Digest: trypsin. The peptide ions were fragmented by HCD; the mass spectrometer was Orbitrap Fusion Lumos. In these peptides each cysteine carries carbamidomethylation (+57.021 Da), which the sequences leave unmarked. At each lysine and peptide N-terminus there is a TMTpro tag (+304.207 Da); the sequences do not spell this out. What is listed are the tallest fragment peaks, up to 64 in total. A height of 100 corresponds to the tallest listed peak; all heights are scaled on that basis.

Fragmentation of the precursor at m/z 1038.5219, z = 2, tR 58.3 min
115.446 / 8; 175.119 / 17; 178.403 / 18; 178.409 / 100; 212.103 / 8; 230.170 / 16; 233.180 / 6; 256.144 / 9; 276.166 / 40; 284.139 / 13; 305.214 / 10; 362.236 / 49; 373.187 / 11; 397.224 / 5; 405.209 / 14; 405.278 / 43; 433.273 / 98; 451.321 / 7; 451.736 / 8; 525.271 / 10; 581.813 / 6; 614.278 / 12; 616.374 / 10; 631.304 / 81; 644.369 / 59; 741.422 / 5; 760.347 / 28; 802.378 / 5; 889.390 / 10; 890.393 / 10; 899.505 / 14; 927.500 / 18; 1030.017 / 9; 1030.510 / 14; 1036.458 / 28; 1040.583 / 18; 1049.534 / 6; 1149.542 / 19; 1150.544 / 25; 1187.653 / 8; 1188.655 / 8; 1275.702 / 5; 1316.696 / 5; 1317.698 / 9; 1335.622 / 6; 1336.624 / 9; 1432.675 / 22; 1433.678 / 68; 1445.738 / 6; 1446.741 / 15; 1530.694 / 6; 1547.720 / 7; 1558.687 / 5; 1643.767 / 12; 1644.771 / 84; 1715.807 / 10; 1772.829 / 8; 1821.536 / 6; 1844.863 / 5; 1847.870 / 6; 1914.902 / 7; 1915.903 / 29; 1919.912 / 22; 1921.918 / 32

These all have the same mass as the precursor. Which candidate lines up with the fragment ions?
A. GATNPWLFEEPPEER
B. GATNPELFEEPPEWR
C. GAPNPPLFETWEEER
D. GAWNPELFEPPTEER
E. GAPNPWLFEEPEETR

E: GAPNPWLFEEPEETR.

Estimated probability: 99%
Peak labels: 433.273 b_2, 631.304 y_5, 644.369 b_4, 362.236 b_1, 405.278 a_2, 276.166 y_2, 760.347 y_6, 1036.458 y_8, 1150.544 y_9 M+1, 1432.675 y_11, 1149.542 y_9, 927.500 b_6, 1040.583 b_7, 175.119 y_1, 405.209 y_3, 1030.510 precursor-NH3²⁺ M+1, 899.505 a_6, 284.139 int PW, 614.278 y_5-NH3, 1643.767 y_13, 890.393 y_7 M+1, 889.390 y_7, 616.374 a_4, 305.214 cleaved tag, 1030.017 precursor-NH3²⁺, 256.144 int PW-CO, 1188.655 b_8 M+1, 1187.653 b_8, 212.103 int PN, 1445.738 b_10, 1335.622 y_10, 741.422 b_5, 1316.696 b_9, 802.378 int PWLFEE, 397.224 int PWL